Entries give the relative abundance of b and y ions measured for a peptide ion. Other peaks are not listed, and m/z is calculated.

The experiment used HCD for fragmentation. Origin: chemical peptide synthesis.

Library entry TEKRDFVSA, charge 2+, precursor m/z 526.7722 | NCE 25
BEGIN PEAKS
438.732 (100) b(7) 2+
482.248 (62) b(8) 2+
177.087 (50) y(2)
411.727 (44) y(7) 2+
876.457 (34) b(7)
231.098 (18) b(2)
822.447 (11) y(7)
630.321 (7) b(5)
476.248 (6) y(8) 2+
777.389 (6) b(6)
276.155 (4) y(3)
389.198 (4) b(6) 2+
694.352 (4) y(6)
423.224 (2) y(4)
515.294 (2) b(4)
END PEAKS

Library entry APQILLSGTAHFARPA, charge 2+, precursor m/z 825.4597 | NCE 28
BEGIN PEAKS
1014.512 (100) y(10)
1127.596 (74) y(11)
927.480 (58) y(9)
1240.680 (58) y(12)
410.240 (53) b(4)
523.324 (53) b(5)
732.410 (47) b(14) 2+
789.941 (37) y(15) 2+
636.408 (32) b(6)
297.156 (26) b(3)
187.108 (21) y(2)
698.373 (21) y(6)
414.246 (16) y(4)
561.314 (16) y(5)
677.385 (16) y(13) 2+
741.415 (16) y(14) 2+
769.410 (16) y(7)
870.458 (16) y(8)
1353.764 (16) y(13)
343.209 (11) y(3)
723.440 (11) b(7)
169.097 (5) b(2)
620.844 (5) y(12) 2+
1089.605 (5) b(11)
1236.674 (5) b(12)
1481.822 (5) y(14)
END PEAKS

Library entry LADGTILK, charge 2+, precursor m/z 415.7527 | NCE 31
BEGIN PEAKS
717.414 (100) y(7)
646.377 (86) y(6)
260.197 (53) y(2)
531.350 (42) y(5)
185.128 (33) b(2)
147.113 (21) y(1)
373.281 (13) y(3)
458.225 (12) b(5)
571.309 (9) b(6)
474.329 (4) y(4)
300.155 (3) b(3)
END PEAKS

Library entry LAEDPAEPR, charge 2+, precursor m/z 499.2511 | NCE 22
BEGIN PEAKS
569.304 (100) y(5)
813.374 (94) y(7)
185.128 (71) b(2)
429.198 (44) b(4)
684.331 (44) y(6)
272.172 (36) y(2)
884.411 (27) y(8)
314.171 (19) b(3)
285.156 (16) y(5) 2+
407.190 (15) y(7) 2+
726.330 (15) b(7)
442.709 (9) y(8) 2+
401.214 (5) y(3)
472.251 (5) y(4)
342.669 (2) y(6) 2+
526.251 (2) b(5)
597.288 (2) b(6)
END PEAKS

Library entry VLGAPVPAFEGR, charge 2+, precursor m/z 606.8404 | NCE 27
BEGIN PEAKS
872.462 (100) y(8)
270.181 (46) b(3)
676.341 (35) y(6)
1000.521 (34) y(10)
213.160 (22) b(2)
341.218 (21) b(4)
436.735 (13) y(8) 2+
338.674 (10) y(6) 2+
438.271 (3) b(5)
472.253 (3) y(9) 2+
537.340 (3) b(6)
775.410 (3) y(7)
232.140 (2) y(2)
557.306 (2) y(11) 2+
943.500 (2) y(9)
508.251 (1) y(4)
END PEAKS

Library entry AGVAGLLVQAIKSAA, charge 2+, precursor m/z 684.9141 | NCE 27
BEGIN PEAKS
787.467 (100) y(8)
900.551 (71) y(9)
469.277 (70) b(6)
582.361 (66) b(7)
228.134 (65) b(3)
688.399 (63) y(7)
560.340 (56) y(6)
1070.657 (46) y(11)
681.429 (35) b(8)
299.171 (34) b(4)
161.092 (31) y(2)
356.193 (26) b(5)
1141.694 (21) y(12)
809.488 (20) b(9)
1013.635 (17) y(10)
1208.736 (12) b(13)
604.872 (9) b(13) 2+
571.351 (7) y(12) 2+
640.390 (7) b(14) 2+
129.066 (3) b(2)
END PEAKS

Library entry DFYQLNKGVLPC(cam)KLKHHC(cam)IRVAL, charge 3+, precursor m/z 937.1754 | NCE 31
BEGIN PEAKS
951.040 (100) y(16) 2+
816.453 (67) y(13) 2+
1072.109 (62) y(18) 2+
1005.541 (57) y(8)
868.482 (50) y(7)
1128.651 (43) y(19) 2+
1015.087 (42) y(17) 2+
263.103 (36) b(2)
426.166 (32) b(3)
554.225 (28) b(4)
872.995 (28) y(14) 2+
503.274 (25) y(8) 2+
1133.636 (19) y(9)
731.423 (17) y(6)
667.309 (15) b(5)
922.529 (11) y(15) 2+
567.322 (10) y(9) 2+
1192.680 (10) y(20) 2+
1246.720 (10) y(10)
1065.536 (9) b(9)
1178.620 (9) b(10)
458.309 (8) y(4)
838.945 (8) b(14) 2+
434.745 (7) y(7) 2+
623.864 (7) y(10) 2+
966.468 (7) b(8)
687.911 (6) y(11) 2+
902.993 (6) b(15) 2+
1274.212 (6) y(21) 2+
781.352 (5) b(6)
571.393 (4) y(5)
767.927 (3) y(12) 2+
1040.052 (3) b(17) 2+
END PEAKS

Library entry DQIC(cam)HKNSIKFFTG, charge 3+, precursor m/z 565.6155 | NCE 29
BEGIN PEAKS
244.093 (100) b(2)
726.377 (83) y(12) 2+
669.835 (54) y(11) 2+
177.087 (43) y(2)
521.290 (23) y(9) 2+
759.880 (22) b(12) 2+
589.819 (19) y(10) 2+
686.346 (17) b(11) 2+
599.319 (16) y(5)
324.155 (15) y(3)
448.706 (11) b(7) 2+
799.435 (10) y(7)
913.478 (10) y(8)
357.177 (8) b(3)
612.811 (8) b(10) 2+
712.403 (8) y(6)
492.222 (7) b(8) 2+
810.404 (7) b(13) 2+
471.224 (4) y(4)
548.764 (4) b(9) 2+
654.266 (4) b(5)
790.406 (3) y(13) 2+
391.684 (2) b(6) 2+
457.243 (2) y(8) 2+
1041.573 (2) y(9)
END PEAKS

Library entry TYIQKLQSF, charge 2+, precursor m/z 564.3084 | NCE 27
BEGIN PEAKS
265.118 (100) b(2)
863.499 (93) y(7)
750.414 (54) y(6)
253.118 (35) y(2)
622.356 (31) y(5)
432.253 (25) y(7) 2+
166.086 (19) y(1)
875.499 (15) b(7)
378.202 (12) b(3)
747.440 (9) b(6)
381.177 (5) y(3)
506.261 (5) b(4)
513.785 (5) y(8) 2+
962.531 (4) b(8)
494.261 (3) y(4)
1026.562 (3) y(8)
438.253 (2) b(7) 2+
481.769 (2) b(8) 2+
634.356 (2) b(5)
END PEAKS

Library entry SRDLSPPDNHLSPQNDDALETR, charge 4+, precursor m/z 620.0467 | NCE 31
BEGIN PEAKS
660.321 (100) b(12) 2+
518.293 (68) y(4)
405.209 (65) y(3)
559.283 (61) b(5)
704.357 (54) y(6)
589.330 (51) y(5)
276.167 (41) y(2)
560.263 (40) b(10) 2+
772.876 (31) b(14) 2+
616.805 (26) b(11) 2+
819.384 (26) y(7)
933.427 (25) y(8)
944.925 (16) b(17) 2+
868.416 (15) b(8)
708.847 (11) b(13) 2+
175.119 (10) y(1)
472.251 (8) b(4)
982.459 (8) b(9)
328.672 (7) b(6) 2+
980.443 (7) b(18) 2+
1319.634 (7) b(12)
1232.602 (6) b(11)
259.650 (5) y(4) 2+
829.898 (5) b(15) 2+
887.411 (5) b(16) 2+
1119.518 (5) b(10)
359.167 (4) b(3)
579.773 (3) y(10) 2+
591.943 (3) b(16) 3+
911.422 (3) y(16) 2+
244.140 (2) b(2)
280.145 (2) b(5) 2+
295.169 (2) y(5) 2+
467.217 (2) y(8) 2+
377.198 (1) b(7) 2+
472.900 (1) b(13) 3+
553.601 (1) b(15) 3+
656.336 (1) b(6)
END PEAKS

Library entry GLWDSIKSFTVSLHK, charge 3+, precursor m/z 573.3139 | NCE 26
BEGIN PEAKS
774.414 (100) y(13) 2+
681.375 (44) y(12) 2+
623.861 (17) y(11) 2+
484.288 (11) y(4)
171.113 (9) b(2)
684.404 (9) y(6)
583.356 (8) y(5)
918.504 (6) y(8)
523.803 (4) y(9) 2+
147.113 (3) y(1)
284.172 (3) y(2)
342.706 (3) y(6) 2+
580.345 (3) y(10) 2+
887.462 (3) b(8)
292.182 (2) y(5) 2+
357.192 (2) b(3)
472.219 (2) b(4)
831.472 (2) y(7)
1046.599 (2) y(9)
END PEAKS